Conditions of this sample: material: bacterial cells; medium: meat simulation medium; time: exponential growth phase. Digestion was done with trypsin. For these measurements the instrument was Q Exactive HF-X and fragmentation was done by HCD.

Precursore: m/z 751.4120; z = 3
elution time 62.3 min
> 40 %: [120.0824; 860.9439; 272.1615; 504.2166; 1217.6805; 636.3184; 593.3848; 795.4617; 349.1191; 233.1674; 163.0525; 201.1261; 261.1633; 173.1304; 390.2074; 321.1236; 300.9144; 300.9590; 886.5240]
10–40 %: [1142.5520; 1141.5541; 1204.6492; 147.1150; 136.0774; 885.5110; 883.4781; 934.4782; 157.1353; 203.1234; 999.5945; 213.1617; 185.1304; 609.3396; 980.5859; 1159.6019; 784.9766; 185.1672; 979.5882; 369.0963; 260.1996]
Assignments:
Imm-F: 120.0824
y6: 636.3184
Imm-Y: 136.0774
b8: 883.4781
y11: 1159.6019
Peptide call: VHDILGTFPLPVEVVPYGSGR (60%)
Observed mass: 2251.214 Da